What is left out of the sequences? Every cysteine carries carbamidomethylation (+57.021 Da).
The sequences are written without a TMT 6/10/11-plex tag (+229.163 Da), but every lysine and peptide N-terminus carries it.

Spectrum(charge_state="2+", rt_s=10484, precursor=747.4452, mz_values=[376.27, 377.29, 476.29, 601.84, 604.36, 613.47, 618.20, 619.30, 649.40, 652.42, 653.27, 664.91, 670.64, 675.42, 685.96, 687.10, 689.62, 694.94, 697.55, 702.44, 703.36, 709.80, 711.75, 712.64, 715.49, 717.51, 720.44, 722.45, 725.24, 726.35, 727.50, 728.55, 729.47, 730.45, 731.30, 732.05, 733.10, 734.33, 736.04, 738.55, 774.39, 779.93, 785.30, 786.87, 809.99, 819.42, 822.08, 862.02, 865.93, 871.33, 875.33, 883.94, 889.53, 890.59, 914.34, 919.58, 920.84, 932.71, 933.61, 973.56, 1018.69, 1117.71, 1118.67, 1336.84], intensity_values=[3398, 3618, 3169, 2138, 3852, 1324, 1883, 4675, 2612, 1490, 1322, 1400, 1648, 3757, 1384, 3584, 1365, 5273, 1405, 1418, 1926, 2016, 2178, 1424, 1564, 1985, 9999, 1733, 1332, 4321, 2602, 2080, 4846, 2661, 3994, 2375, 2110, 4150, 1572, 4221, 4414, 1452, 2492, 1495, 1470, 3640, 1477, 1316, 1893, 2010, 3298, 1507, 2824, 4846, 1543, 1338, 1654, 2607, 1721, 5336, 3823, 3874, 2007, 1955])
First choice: FVQAVTGWK (confidence 0.99)
Mass error: -3.3 ppm
Matched intensity: 36%
Backbone bonds with an ion: 7 of 8
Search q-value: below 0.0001
From protein: Angiotensinogen (Agt, P01015)
Residues: 245-253
Organism: Rattus norvegicus
Order not shown by the fragments: G7-W8
Assigned peaks: y4 at 720.44 | y6 at 890.59 | y3 at 619.30 | b5 at 774.39 | parent-H2O++ at 738.55 | y8 at 1117.71 | b3 at 604.36 | y7 at 1018.69 | b4 at 675.42 | y5 at 819.42 | b1 at 377.29 | y1 at 376.27 | b2 at 476.29 | y4-NH3 at 703.36 | y4-H2O at 702.44

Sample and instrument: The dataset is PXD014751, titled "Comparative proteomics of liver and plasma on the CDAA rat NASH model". This one is from Rattus norvegicus. Sample details: strain: Han Wistar (RjHan:WI); time: 12 weeks on diet; diet: CDAA and CSAA animals mixed in one TMT plex. The protein sample was treated with trypsin for digestion. For these measurements the instrument was Orbitrap Fusion Lumos and fragmentation was done by CID. Low-resolution MS/MS; allow 0.5 m/z on fragment masses.